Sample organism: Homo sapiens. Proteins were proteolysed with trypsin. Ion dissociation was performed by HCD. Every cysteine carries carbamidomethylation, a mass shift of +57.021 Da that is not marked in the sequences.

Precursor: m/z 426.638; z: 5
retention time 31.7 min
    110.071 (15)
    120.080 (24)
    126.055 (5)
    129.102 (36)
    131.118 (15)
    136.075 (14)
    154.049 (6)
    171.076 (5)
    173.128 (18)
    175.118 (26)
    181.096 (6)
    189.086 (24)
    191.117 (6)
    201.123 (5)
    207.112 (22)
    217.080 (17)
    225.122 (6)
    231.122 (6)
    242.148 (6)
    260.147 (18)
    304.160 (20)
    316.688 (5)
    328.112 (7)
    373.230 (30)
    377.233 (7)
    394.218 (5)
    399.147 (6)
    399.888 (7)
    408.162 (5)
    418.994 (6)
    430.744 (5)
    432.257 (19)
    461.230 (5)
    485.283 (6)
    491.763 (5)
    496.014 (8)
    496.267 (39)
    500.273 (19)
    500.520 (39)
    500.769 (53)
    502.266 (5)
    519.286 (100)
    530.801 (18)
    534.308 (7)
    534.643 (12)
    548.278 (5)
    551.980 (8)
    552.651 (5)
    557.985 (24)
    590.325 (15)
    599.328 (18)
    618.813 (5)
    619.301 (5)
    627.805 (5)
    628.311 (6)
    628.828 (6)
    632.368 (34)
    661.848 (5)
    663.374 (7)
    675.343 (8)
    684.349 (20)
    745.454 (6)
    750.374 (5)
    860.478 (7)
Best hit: LQSEAFKKHSLDLLSKER
Confidence: 0.99
Theoretical neutral mass: 2128.1641 Da
Explained intensity: 57%
Bonds covered: 14 of 17
Measured neutral mass: 2128.154 Da
Assignments:
- y4, 519.286
- y5, 632.368
- y6 2+, 373.230
- y1, 175.118
- F immonium, 120.080
- y14 3+, 557.985
- internal-SE-CO, 189.086
- y2, 304.160
- b12-NH3 2+, 684.349
- y3, 432.257
- y10 2+, 599.328
- internal-SL-CO, 173.128
- y9 2+, 530.801
- y4 2+, 260.147
- internal-SE, 217.080
- H immonium, 110.071
- y10-H2O 2+, 590.325
- y13 3+ isotope, 534.643
- y11 2+, 663.374
- y7, 860.478
- y13 3+, 534.308
- y10 3+, 399.888
- y6, 745.454
- b2-NH3, 225.122
- y12 3+, 485.283
- b2, 242.148
- y5 2+, 316.688
- y7 2+, 430.744
- internal-SL, 201.123